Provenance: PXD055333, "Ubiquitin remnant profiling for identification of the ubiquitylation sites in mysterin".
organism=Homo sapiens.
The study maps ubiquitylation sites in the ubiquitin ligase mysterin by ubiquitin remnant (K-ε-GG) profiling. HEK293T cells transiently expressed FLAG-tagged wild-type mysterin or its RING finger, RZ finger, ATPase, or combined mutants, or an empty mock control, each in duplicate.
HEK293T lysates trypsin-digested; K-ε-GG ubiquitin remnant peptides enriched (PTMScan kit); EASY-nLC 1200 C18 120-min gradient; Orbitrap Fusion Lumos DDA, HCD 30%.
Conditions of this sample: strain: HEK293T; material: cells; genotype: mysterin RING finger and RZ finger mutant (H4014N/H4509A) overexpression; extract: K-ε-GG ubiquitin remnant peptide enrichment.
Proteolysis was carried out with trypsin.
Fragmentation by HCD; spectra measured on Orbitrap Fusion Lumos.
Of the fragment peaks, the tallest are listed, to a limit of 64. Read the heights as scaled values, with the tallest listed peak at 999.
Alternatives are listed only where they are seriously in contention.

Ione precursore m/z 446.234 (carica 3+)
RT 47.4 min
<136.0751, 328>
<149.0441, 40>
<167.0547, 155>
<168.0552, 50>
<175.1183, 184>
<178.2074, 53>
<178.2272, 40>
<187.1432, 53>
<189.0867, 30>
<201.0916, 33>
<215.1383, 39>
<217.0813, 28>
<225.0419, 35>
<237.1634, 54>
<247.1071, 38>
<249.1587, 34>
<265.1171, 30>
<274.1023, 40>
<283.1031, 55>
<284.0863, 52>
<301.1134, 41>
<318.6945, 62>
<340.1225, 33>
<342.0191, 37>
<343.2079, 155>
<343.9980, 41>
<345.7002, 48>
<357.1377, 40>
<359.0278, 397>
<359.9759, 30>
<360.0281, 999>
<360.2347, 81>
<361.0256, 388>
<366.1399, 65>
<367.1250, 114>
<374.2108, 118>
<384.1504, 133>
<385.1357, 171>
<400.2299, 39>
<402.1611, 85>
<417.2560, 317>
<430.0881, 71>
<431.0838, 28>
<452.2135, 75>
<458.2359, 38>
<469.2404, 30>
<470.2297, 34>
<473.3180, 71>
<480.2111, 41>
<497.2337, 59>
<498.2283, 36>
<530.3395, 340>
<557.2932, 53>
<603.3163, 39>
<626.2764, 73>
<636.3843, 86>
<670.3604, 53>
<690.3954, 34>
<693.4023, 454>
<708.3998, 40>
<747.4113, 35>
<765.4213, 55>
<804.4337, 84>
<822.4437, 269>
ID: QGDTIEYLK[GG]R
Probability correct: 0.99
Molecular formula: C57H93N17O20
Monoisotopic mass: 1335.6783 Da
Backbone bonds with an ion: 7 of 9
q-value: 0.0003
Neutral mass: 1335.680 Da
Labelled peaks:
y4	693.4023
y3	530.3395
immonium Y	136.0751
y2	417.2560
y5	822.4437
y1	175.1183
b4-NH3	385.1357
b4-H2O	384.1504
b4	402.1611
y5-H2O	804.4337
b6-H2O	626.2764
b5-H2O	497.2337
b3-H2O	283.1031
b3-NH3	284.0863
b3	301.1134
int(GDT)	274.1023
y2-NH3	400.2299